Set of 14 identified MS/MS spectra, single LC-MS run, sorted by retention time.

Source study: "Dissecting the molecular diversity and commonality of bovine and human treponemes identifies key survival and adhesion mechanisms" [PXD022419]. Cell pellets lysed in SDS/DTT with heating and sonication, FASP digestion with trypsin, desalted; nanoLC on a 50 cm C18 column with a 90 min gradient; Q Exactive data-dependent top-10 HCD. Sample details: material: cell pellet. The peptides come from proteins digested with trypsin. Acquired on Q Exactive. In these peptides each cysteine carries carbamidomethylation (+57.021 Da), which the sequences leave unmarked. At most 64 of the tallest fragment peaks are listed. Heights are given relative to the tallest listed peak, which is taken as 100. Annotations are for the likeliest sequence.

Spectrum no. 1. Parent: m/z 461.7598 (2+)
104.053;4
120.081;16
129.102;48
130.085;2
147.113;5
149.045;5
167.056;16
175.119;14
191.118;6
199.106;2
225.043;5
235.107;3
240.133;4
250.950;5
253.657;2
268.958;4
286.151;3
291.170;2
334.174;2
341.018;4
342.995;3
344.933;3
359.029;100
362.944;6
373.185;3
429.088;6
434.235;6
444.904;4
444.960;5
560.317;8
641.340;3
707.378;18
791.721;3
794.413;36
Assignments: 175.119 (y1 +R), 560.317 (y5), 707.378 (y6 +F), 794.413 (y7 +S), 286.151 (y2-NH3), 373.185 (y3-NH3), 199.106 (b2-NH3), 334.174 (SFV internal), 120.081 (imm. F)
Top candidate: KSFVASQR (almost certain)
PTMs: none

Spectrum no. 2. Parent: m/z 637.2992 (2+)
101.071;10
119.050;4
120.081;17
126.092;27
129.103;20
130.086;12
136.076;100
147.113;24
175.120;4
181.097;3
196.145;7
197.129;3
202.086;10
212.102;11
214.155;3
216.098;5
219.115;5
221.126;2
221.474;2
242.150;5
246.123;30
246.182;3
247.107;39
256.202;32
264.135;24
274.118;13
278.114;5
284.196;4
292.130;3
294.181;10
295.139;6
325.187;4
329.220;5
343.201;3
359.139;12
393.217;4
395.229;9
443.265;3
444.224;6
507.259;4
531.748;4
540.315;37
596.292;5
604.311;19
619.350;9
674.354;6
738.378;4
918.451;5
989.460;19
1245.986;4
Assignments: 147.113 (y1 +K), 246.182 (y2 +V), 393.217 (y3 +M[Oxidation]), 507.259 (y4 +N), 604.311 (y5 +P), 292.130 (b2 +QY), 129.103 (y1-H2O), 130.086 (y1-NH3), 329.220 (y3-CH4SO), 540.315 (y5-CH4SO), 274.118 (b2-H2O), 101.071 (a1), 264.135 (a2), 359.139 (PNM[Oxidation] internal), 136.076 (imm. Y)
Top candidate: QYYNTPNM[Oxidation]VK (almost certain)
PTMs: oxidation on M8

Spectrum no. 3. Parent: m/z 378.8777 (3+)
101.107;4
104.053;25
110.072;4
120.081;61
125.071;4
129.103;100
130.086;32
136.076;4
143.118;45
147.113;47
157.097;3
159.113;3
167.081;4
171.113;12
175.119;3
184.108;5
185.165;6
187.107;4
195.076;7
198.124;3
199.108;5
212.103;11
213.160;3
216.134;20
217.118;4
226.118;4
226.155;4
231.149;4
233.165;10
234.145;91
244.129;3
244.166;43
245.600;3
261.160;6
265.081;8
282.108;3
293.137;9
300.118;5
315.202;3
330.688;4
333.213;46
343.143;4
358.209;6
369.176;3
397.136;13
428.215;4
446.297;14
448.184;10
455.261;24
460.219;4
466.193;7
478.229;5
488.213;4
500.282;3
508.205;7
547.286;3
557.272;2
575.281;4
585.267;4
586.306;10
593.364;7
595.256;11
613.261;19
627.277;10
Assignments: 147.113 (y1 +K), 234.145 (y2 +S), 333.213 (y3 +V), 446.297 (y4 +I), 593.364 (y5 +F), 212.103 (b2 +NP), 129.103 (y1-H2O), 130.086 (y1-NH3), 216.134 (y2-H2O), 217.118 (y2-NH3), 315.202 (y3-H2O), 195.076 (b2-NH3), 282.108 (b3-NH3), 397.136 (b4-NH3), 184.108 (a2), 159.113 (VS-CO internal), 185.165 (IV-CO internal), 187.107 (VS internal), 213.160 (IV internal), 233.165 (FI-CO internal), 244.129 (DK internal), 261.160 (FI internal), 300.118 (PSD internal), 428.215 (PSDK internal), 478.229 (SDKF internal), 575.281 (PSDKF internal), 101.107 (imm. K), 120.081 (imm. F)
Top candidate: NPSDKFIVSK (almost certain)
PTMs: none

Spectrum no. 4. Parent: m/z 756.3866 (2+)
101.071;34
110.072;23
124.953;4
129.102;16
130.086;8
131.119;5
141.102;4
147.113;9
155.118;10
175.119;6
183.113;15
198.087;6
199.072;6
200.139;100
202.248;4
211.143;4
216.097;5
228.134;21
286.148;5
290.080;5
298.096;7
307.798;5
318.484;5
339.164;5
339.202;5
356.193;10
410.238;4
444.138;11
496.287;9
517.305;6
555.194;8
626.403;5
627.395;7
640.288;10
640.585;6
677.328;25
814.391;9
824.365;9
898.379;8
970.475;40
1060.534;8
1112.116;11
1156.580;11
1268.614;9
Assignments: 147.113 (y1 +K), 517.305 (y4 +EQI), 677.328 (y5 +C), 814.391 (y6 +H), 970.475 (y8 +GV), 1156.580 (y10 +SV), 228.134 (b2 +NL), 356.193 (b3 +Q), 129.102 (y1-H2O), 130.086 (y1-NH3), 339.164 (b3-NH3), 200.139 (a2), 198.087 (QS-H2O internal), 216.097 (QS internal), 290.080 (CE internal), 298.096 (HC internal), 555.194 (HCEQ internal), 101.071 (imm. Q), 110.072 (imm. H)
Top candidate: NLQSVGVHCEQIK (almost certain)
PTMs: only the fixed ones

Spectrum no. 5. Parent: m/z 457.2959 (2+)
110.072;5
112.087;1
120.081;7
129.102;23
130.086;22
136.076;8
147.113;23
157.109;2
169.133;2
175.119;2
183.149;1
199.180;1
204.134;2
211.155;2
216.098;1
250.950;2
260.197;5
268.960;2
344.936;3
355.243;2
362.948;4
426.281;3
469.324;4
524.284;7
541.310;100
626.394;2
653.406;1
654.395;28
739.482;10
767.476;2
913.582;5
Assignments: 147.113 (y1 +K), 260.197 (y2 +I), 355.243 (b3 +RVV), 426.281 (b4 +A), 541.310 (b5 +D), 654.395 (b6 +I), 767.476 (b7 +I), 129.102 (y1-H2O), 130.086 (y1-NH3), 524.284 (b5-NH3), 626.394 (a6), 739.482 (a7), 913.582 (p), 112.087 (imm. R-NH3)
Top candidate: RVVADIIK (highly likely)
PTMs: none

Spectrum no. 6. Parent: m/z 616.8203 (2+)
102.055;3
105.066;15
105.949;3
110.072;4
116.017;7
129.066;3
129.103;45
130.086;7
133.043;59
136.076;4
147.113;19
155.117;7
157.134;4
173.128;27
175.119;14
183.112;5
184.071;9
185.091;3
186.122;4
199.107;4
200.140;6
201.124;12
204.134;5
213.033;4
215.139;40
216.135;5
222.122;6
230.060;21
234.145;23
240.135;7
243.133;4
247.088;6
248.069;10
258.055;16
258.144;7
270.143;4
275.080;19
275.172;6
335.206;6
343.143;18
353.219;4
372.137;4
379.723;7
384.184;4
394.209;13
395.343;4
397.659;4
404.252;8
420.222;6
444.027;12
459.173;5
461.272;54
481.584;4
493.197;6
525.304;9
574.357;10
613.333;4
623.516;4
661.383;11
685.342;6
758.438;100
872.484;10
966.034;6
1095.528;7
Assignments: 147.113 (y1 +K), 234.145 (y2 +S), 404.252 (y4 +GI), 461.272 (y5 +G), 574.357 (y6 +I), 661.383 (y7 +S), 758.438 (y8 +P), 379.723 (y8++), 872.484 (y9 +N), 201.124 (b2 +LS), 129.103 (y1-H2O), 130.086 (y1-NH3), 216.135 (y2-H2O), 183.112 (b2-H2O), 343.143 (b3-H2O), 173.128 (a2), 185.091 (PS internal), 230.060 (SC-H2O internal), 240.135 (SIG-H2O internal), 247.088 (CN-CO internal), 248.069 (SC internal), 258.144 (SIG internal), 275.080 (CN internal), 525.304 (PSIGGI internal), 133.043 (imm. C(cam))
Top candidate: LSCNPSIGGISK (almost certain)
PTMs: only the fixed ones

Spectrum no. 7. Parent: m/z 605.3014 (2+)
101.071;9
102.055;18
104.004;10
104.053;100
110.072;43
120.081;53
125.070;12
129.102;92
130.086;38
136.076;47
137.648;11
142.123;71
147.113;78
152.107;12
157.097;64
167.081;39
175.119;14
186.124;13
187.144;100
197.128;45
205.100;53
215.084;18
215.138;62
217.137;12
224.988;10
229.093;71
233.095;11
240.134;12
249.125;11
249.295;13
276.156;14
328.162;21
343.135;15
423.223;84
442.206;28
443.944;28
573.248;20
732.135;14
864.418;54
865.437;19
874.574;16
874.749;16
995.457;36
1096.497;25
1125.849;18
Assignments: 147.113 (y1 +K), 276.156 (y2 +E), 423.223 (y3 +F), 864.418 (y7), 995.457 (y8 +M), 1096.497 (y9 +T), 215.138 (b2 +IT), 129.102 (y1-H2O), 130.086 (y1-NH3), 197.128 (b2-H2O), 442.206 (b4-H2O), 187.144 (a2), 205.100 (TM-CO internal), 215.084 (TM-H2O internal), 229.093 (NN internal), 233.095 (TM internal), 328.162 (NNV internal), 343.135 (NNN internal), 102.055 (imm. E), 104.053 (imm. M), 120.081 (imm. F)
Top candidate: ITMNNNVFEK (almost certain)
PTMs: none

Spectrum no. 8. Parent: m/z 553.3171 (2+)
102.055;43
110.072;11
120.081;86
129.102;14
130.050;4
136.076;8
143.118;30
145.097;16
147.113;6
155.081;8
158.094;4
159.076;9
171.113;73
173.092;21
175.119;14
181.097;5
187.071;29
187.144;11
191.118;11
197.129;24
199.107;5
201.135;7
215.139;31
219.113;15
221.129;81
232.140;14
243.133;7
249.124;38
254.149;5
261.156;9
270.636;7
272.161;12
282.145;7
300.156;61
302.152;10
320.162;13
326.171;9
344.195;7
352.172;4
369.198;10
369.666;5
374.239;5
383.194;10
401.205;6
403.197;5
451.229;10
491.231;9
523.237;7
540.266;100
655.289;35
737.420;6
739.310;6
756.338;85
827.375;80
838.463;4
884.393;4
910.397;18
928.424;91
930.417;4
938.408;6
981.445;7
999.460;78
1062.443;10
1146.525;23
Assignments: 147.113 (y1 +K), 261.156 (y2 +N), 374.239 (y3 +I), 737.420 (y6 +TYV), 838.463 (y7 +T), 171.113 (b2 +GI), 129.102 (y1-H2O), 143.118 (a2), 136.076 (imm. Y)
Top candidate: GIPTTYVINK (highly likely)
PTMs: none
Probably co-isolated: LGEITFATATDGNHGR (3+, m/z 553.94): 175.119 (y1), 232.140 (y2), 300.156 (b3), 369.198 (y3), 540.266 (y5), 655.289 (y6), 756.338 (y7), 827.375 (y8), 928.424 (y9), 999.460 (y10), 1146.525 (y11)

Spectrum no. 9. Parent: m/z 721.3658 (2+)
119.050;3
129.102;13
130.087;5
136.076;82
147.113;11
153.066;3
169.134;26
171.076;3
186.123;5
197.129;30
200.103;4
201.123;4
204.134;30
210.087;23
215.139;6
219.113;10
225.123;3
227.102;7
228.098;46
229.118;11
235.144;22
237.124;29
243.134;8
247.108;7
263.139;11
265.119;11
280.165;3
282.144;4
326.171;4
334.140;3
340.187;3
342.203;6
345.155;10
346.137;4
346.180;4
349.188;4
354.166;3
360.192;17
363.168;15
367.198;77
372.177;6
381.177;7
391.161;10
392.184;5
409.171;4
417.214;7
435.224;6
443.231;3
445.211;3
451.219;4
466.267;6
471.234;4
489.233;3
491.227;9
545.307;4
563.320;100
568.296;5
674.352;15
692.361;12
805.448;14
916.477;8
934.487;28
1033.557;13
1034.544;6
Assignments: 147.113 (y1 +K), 204.134 (y2 +G), 367.198 (y3 +Y), 466.267 (y4 +V), 563.320 (y5 +P), 692.361 (y6 +E), 805.448 (y7 +L), 934.487 (y8 +E), 1033.557 (y9 +V), 409.171 (b4), 129.102 (y1-H2O), 130.087 (y1-NH3), 186.123 (y2-H2O), 349.188 (y3-H2O), 674.352 (y6-H2O), 916.477 (y8-H2O), 228.098 (b3-H2O), 391.161 (b4-H2O), 381.177 (a4), 169.134 (PV-CO internal), 197.129 (PV internal), 201.123 (VE-CO internal), 215.139 (EL-CO internal), 225.123 (EL-H2O internal), 227.102 (EP internal), 229.118 (VE internal), 235.144 (YV-CO internal), 237.124 (TY-CO internal), 243.134 (EL internal), 247.108 (TY-H2O internal), 263.139 (YV internal), 265.119 (TY internal), 326.171 (EPV internal), 340.187 (LEP internal), 342.203 (VEL internal), 354.166 (ELE-H2O internal), 360.192 (PVY internal), 372.177 (ELE internal), 392.184 (YVE internal), 417.214 (PVYG internal), 451.219 (STYV internal), 489.233 (EPVY internal), 136.076 (imm. Y)
Top candidate: GSTYVELEPVYGK (almost certain)
PTMs: none

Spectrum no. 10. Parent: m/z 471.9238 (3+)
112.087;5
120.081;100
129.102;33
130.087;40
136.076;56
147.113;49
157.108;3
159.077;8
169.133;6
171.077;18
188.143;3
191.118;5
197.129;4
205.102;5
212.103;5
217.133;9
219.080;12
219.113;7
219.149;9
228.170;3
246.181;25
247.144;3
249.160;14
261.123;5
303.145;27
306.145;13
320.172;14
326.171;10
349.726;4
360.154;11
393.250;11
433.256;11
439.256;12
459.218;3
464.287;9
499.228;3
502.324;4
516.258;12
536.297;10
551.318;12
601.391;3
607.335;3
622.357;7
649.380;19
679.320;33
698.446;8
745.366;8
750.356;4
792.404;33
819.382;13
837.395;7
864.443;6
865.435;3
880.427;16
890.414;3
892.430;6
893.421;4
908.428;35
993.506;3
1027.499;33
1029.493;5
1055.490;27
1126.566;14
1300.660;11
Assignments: 147.113 (y1 +K), 246.181 (y2 +V), 393.250 (y3 +F), 197.129 (y3++), 464.287 (y4 +A), 551.318 (y5 +S), 622.357 (y6 +A), 1300.660 (y11), 433.256 (b3 +LYR), 217.133 (b3++), 792.404 (b6 +PFD), 129.102 (y1-H2O), 130.087 (y1-NH3), 228.170 (y2-H2O), 249.160 (a2), 159.077 (AS internal), 191.118 (AF-CO internal), 219.113 (AF internal), 219.149 (FV-CO internal), 247.144 (FV internal), 306.145 (SAF internal), 320.172 (YR internal), 360.154 (PFD internal), 516.258 (RPFD internal), 112.087 (imm. R-NH3), 120.081 (imm. F), 136.076 (imm. Y)
Top candidate: LYRPFDASAFVK (almost certain)
PTMs: none

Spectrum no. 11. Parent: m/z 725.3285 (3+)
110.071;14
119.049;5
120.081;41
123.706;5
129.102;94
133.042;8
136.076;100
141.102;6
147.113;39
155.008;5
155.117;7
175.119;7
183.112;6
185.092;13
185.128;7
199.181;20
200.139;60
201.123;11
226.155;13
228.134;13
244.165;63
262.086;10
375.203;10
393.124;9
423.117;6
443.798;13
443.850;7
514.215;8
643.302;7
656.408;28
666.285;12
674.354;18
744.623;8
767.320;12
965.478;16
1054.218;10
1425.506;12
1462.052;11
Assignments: 147.113 (y1 +K), 244.165 (y2 +P), 375.203 (y3 +M), 666.285 (y5 +CM), 767.320 (y6 +T), 228.134 (b2 +NI), 129.102 (y1-H2O), 226.155 (y2-H2O), 200.139 (a2), 185.092 (PS internal), 262.086 (TC internal), 393.124 (TCM internal), 423.117 (CMM internal), 514.215 (PSVDD internal), 120.081 (imm. F), 133.042 (imm. C(cam)), 136.076 (imm. Y)
Top candidate: NIKPSVDDYNNFTCMMPK (highly likely)
PTMs: only the fixed ones

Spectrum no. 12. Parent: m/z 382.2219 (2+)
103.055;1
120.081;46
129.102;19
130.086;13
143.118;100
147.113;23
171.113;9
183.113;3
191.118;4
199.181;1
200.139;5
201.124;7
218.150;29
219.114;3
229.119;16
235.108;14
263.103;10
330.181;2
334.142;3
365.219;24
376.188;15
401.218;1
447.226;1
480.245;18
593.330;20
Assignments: 147.113 (y1 +K), 218.150 (y2 +A), 365.219 (y3 +F), 480.245 (y4 +D), 593.330 (y5 +L), 171.113 (b2 +VA), 129.102 (y1-H2O), 130.086 (y1-NH3), 200.139 (y2-H2O), 201.124 (y2-NH3), 143.118 (a2), 191.118 (FA-CO internal), 219.114 (FA internal), 229.119 (LD internal), 235.108 (DF-CO internal), 263.103 (DF internal), 334.142 (DFA internal), 376.188 (LDF internal), 447.226 (ALDF internal), 120.081 (imm. F)
Top candidate: VALDFAK (almost certain)
PTMs: none

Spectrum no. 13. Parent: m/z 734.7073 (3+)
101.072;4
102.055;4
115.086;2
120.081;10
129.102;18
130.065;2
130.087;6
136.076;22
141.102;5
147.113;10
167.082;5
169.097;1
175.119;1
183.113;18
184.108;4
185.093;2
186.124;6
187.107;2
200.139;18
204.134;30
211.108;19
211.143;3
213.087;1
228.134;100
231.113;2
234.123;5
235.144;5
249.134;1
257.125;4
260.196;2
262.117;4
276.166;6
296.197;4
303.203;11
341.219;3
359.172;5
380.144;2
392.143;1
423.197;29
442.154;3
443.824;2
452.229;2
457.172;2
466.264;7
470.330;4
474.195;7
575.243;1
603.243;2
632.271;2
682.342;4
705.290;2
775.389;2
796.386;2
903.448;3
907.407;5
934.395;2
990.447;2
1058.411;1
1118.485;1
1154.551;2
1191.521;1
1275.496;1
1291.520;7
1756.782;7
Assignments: 147.113 (y1 +K), 260.196 (y2 +I), 470.330 (y4 +PI), 775.389 (b6), 903.448 (b8 +AG), 452.229 (b8++), 129.102 (y1-H2O), 130.087 (y1-NH3), 102.055 (imm. E), 136.076 (imm. Y)
Top candidate: TRYPWAAGAEANPDMTPIIK (highly likely)
PTMs: none

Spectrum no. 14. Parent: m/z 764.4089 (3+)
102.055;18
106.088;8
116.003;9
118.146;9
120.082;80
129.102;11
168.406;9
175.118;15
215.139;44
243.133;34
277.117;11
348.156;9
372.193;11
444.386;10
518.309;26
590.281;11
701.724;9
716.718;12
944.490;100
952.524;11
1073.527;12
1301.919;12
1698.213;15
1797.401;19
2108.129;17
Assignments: 175.118 (y1 +R), 518.309 (y4 +PFV), 944.490 (y8), 1073.527 (y9 +E), 243.133 (b2 +EL), 372.193 (b3-H2O), 102.055 (a1), 215.139 (a2), 277.117 (FE internal), 348.156 (AFE internal), 120.082 (imm. F)
Top candidate: ELFAFEVIGVLEPTNNPFVR (highly likely)
PTMs: none